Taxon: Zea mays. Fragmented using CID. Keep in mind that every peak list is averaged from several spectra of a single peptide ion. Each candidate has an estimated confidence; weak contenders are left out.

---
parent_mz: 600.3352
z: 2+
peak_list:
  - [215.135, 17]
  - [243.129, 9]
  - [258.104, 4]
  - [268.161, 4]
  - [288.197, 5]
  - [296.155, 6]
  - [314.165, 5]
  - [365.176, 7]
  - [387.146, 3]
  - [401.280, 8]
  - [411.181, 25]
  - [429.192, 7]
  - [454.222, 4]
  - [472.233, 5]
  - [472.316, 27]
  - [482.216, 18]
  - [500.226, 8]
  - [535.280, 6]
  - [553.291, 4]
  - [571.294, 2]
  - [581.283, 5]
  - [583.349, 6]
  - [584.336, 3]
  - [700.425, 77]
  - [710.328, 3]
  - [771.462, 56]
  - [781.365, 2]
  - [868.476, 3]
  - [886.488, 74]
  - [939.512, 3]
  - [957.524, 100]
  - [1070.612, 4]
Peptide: ELADAVEALLR
Assignment confidence: 99%
Next best: nothing close
Mods: none; Chemical formula: C52H90N14O18; Calculated mass: 1198.6558 Da; Bond coverage: 8 of 10
Fragment ions:
m/z 957.52: y9
m/z 700.43: y6
m/z 886.49: y8
m/z 771.46: y7
m/z 472.32: y4
m/z 411.18: b4-H2O
m/z 482.22: b5-H2O
m/z 215.14: a2
m/z 243.13: b2
m/z 500.23: b5
m/z 401.28: y3
m/z 429.19: b4
m/z 296.16: b3-H2O
m/z 583.35: y5-H2O
m/z 288.20: y2
m/z 581.28: b6-H2O
m/z 472.23: a5
m/z 314.17: b3
m/z 258.10: int. ADA
m/z 1070.61: y10
m/z 939.51: y9-H2O
m/z 584.34: y5-NH3
m/z 710.33: b7-H2O
m/z 868.48: y8-H2O
m/z 781.37: b8-H2O